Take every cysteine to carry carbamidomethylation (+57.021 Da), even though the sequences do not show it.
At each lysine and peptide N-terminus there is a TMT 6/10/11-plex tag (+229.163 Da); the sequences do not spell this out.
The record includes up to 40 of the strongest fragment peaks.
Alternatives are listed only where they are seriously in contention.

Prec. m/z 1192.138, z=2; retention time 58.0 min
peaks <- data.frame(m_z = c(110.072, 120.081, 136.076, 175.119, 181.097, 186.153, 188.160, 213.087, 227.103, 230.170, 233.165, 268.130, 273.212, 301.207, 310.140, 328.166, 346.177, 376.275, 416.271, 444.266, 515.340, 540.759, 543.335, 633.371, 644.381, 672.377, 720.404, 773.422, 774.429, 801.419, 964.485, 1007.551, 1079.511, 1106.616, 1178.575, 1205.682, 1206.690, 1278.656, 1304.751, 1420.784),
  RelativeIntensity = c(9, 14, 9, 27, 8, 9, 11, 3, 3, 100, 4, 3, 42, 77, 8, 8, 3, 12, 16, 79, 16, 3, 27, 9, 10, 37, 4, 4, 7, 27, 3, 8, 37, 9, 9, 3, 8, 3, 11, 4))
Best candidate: AE[+14.0157]VEEYDVVVSTVSPTFIR
Conf.: very likely
Alternatives: none
Modifications: methylation on E2
Calculated mass: 2382.2521 Da
Share of listed intensity explained: 86%
Cleavages seen: 13 of 18
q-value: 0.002
Species: Mus musculus
Neutral mass: 2382.261 Da
Residues whose order the peaks leave open: S11-V13, P15-I18
Peak assignments: intact tag = 230.17, b2 = 444.27, b1 = 301.21, a1 = 273.21, b7 = 1079.51, b4 = 672.38, b5 = 801.42, y1 = 175.12, b3 = 543.34, a3 = 515.34, a2 = 416.27, imm F = 120.08, y12 = 1304.75, a4 = 644.38, y5 = 633.37, imm Y = 136.08, b8 = 1178.58, y10 = 1106.62, int PTF-18 = 328.17, y9 = 1007.55, y6 = 720.40, a5 = 773.42, int PTF = 346.18, y11 = 1205.68, b6 = 964.49

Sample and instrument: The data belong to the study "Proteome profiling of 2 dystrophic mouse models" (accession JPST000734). Sample species: Mus musculus. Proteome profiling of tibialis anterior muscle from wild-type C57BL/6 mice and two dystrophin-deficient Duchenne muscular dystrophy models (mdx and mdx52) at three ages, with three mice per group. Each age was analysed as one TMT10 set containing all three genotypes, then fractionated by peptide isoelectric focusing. Protease: trypsin. Run on Q Exactive, fragmented with HCD.